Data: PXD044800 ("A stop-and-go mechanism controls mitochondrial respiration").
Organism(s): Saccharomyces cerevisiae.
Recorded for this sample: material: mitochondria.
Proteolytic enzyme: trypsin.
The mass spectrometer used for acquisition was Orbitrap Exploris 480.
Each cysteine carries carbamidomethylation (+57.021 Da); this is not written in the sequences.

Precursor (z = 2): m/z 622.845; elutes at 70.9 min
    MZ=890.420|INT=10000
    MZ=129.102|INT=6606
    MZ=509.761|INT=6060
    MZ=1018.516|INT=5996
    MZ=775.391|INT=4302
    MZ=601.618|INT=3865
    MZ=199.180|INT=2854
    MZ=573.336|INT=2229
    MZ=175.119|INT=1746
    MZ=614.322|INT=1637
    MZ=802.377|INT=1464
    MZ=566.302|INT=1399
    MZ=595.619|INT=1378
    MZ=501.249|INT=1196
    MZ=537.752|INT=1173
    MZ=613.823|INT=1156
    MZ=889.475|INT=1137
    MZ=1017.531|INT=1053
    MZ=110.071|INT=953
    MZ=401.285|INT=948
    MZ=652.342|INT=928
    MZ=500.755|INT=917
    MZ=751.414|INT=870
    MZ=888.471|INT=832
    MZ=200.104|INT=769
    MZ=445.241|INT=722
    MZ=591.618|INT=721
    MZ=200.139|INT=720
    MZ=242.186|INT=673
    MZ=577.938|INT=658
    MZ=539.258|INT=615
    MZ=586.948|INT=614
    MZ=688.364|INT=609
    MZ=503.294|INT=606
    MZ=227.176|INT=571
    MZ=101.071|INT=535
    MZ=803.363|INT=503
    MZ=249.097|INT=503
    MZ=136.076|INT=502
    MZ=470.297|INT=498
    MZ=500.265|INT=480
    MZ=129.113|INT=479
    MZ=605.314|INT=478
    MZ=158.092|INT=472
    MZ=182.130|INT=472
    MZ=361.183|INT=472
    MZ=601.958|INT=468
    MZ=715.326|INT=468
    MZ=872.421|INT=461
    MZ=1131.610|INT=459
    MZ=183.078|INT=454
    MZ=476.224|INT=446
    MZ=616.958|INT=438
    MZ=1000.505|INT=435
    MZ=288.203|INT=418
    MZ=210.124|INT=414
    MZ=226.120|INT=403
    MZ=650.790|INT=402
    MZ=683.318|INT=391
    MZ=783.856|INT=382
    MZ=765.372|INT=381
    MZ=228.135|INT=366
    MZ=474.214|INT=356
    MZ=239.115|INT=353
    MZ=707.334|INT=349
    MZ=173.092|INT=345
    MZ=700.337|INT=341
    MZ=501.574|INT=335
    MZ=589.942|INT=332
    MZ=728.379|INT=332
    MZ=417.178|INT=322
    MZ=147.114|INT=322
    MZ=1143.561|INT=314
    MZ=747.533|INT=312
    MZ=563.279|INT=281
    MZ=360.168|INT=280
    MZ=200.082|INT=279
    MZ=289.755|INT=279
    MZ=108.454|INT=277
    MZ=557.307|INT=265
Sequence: LLKDSDGDILR 99%
Share of listed intensity explained: 49%; Protein's organism: Saccharomyces cerevisiae; Neutral mass: 1243.675 Da
Peak annotations:
m/z 129.11: imm(R)
m/z 158.09: y1-17
m/z 175.12: y1
m/z 199.18: a2
m/z 227.18: b2
m/z 242.19: internal LK
m/z 288.20: y2
m/z 401.29: y3
m/z 470.30: b4
m/z 500.76: y9-18^2+
m/z 501.25: y9-17^2+
m/z 509.76: y9^2+
m/z 566.30: y10^2+
m/z 573.34: y5
m/z 688.36: y6
m/z 775.39: y7
m/z 890.42: y8
m/z 1000.51: y9-18
m/z 1018.52: y9
m/z 1131.61: y10